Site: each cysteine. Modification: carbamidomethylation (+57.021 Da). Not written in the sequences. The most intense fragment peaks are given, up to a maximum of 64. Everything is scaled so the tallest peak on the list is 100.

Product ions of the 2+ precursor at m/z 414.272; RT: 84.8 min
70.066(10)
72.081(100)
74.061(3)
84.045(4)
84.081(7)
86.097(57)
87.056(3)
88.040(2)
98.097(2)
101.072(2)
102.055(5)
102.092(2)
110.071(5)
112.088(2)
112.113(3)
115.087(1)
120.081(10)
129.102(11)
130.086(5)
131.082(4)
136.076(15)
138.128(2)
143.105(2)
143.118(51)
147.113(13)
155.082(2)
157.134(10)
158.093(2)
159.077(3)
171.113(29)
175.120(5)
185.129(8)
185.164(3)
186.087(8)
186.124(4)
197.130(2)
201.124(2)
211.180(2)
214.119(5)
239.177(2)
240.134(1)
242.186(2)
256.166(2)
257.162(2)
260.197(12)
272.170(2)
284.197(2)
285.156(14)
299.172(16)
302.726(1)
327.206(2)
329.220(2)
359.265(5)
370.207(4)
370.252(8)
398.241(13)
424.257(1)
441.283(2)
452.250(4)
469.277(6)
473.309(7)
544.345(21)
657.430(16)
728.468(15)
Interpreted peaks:
| m/z | ion |
|---|---|
| 147.113 | y1 +K |
| 359.265 | y3 +IV |
| 473.309 | y4 +N |
| 544.345 | y5 +A |
| 657.430 | y6 +I |
| 329.220 | y6++ |
| 728.468 | y7 +A |
| 171.113 | b2 +VA |
| 284.197 | b3 +I |
| 469.277 | b5 +AN |
| 129.102 | y1-H2O |
| 130.086 | y1-NH3 |
| 452.250 | b5-NH3 |
| 143.118 | a2 |
| 441.283 | a5 |
| 157.134 | int AI-CO |
| 158.093 | int AN-CO |
| 185.129 | int AI |
| 186.087 | int AN |
| 256.166 | int AIA |
| 299.172 | int IAN |
| 370.207 | int AIAN |
| 398.241 | int ANIV |
| 72.081 | immonium V |
| 84.081 | immonium K-NH3 |
| 86.097 | immonium L/I |
| 87.056 | immonium N |
Top candidate: VAIANIVK - 0.95
Elemental formula: C38H70N10O10; Cleavages seen: 6 of 7; Protein match: T-complex protein 1 subunit alpha (cct-1, P41988); Organism: Caenorhabditis elegans; Precursor neutral mass: 826.529 Da; Specificity: one end was not made by the enzyme; Order not fixed by the main ion series: I6-V7

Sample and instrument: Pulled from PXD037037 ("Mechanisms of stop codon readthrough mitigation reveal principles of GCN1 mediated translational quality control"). The study covers Caenorhabditis elegans and Homo sapiens. The sample was digested using trypsin. MS2 spectra: HCD, acquired on Q Exactive HF.